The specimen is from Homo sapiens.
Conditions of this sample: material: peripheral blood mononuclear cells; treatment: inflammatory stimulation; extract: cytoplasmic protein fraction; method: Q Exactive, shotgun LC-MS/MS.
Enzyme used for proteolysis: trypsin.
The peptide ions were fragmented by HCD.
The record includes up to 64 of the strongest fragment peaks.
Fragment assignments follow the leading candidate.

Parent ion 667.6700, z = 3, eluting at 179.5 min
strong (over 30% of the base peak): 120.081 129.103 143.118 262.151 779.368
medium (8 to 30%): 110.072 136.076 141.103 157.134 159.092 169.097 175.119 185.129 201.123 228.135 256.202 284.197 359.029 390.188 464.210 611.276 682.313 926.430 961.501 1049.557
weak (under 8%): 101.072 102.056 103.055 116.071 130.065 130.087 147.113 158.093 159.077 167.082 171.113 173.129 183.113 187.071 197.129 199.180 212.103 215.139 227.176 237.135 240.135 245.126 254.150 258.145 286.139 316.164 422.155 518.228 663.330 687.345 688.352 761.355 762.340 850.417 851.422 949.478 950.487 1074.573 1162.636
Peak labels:
mz,ion
120.081,immonium F
779.368,y7+
262.151,y2+
143.118,int(AV-CO)
682.313,y6+
611.276,y5+
169.097,int(PA)
256.202,a3+
175.119,y1+
141.103,int(PA-CO)
185.129,b2+
157.134,a2+
136.076,immonium Y
284.197,b3+
390.188,y7++
464.210,y4+
228.135,int(VQ)
961.501,b8+
926.430,y8+
101.072,immonium Q
158.093,y1-NH3+
171.113,int(AV)
518.228,int(PAFSD)
245.126,y2-NH3+
102.056,immonium E
316.164,int(FPA)
762.340,y7-NH3+
761.355,y7-H2O+
422.155,int(YEE)
Proposed sequence: LAVQKYEELFPAFSDSR as its M+1 isotope
Posterior probability: 85%
PTMs: none
Calculated mass: 1999.0051 Da
Explained intensity: 71%
Protein's organism: Homo sapiens
Precursor neutral mass: 1999.988 Da (M+1 peak)
Residues the ladder does not order: L1-A2, Q4-E8, S14-D15